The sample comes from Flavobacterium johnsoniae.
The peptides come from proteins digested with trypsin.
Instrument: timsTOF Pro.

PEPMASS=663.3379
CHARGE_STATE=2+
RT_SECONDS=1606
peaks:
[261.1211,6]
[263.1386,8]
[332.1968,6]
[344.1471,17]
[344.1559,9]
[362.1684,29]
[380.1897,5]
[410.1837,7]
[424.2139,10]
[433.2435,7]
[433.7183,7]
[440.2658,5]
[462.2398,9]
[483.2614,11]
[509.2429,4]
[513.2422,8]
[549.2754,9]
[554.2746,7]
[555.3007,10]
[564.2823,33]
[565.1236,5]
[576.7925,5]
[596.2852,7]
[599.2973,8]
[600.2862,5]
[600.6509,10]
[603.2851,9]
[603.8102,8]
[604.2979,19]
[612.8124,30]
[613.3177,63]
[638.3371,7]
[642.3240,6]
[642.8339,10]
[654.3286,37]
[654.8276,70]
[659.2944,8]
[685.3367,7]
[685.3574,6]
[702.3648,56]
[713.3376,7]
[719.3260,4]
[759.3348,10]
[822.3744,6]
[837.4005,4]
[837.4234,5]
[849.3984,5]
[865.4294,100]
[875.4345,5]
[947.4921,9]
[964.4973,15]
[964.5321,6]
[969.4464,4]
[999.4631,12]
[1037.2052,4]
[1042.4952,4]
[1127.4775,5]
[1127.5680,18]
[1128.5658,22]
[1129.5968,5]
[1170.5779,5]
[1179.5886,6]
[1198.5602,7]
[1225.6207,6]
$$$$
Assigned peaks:
| m/z | ion |
|---|---|
| 261.12 | internal PY |
| 263.14 | internal YV |
| 344.16 | b3-H2O |
| 362.17 | b3 |
| 424.21 | y6-H2O^2 |
| 440.27 | y3 |
| 513.24 | b8-NH3^2 |
| 555.30 | y4 |
| 564.28 | y8^2 |
| 603.81 | y9-H2O^2 |
| 604.30 | y9-NH3^2 |
| 612.81 | y9^2 |
| 654.33 | parent-H2O^2 |
| 654.83 | parent-NH3^2 |
| 685.34 | y5-NH3 |
| 702.36 | y5 |
| 865.43 | y6 |
| 964.50 | y7 |
| 1042.50 | b8 |
| 1127.57 | y8 |
| 1128.57 | y8 iso1 |
Possible identities:
- TPYVYFDRHK | 99%
Modifications: none | Monoisotopic mass: 1324.6564 Da | Bond coverage: 8 of 9 | Protein: Uncharacterized protein (SAMN05444388_11023, A0A1M5SJM9) | Taxon: Flavobacterium johnsoniae | Order taken from the database: H9-K10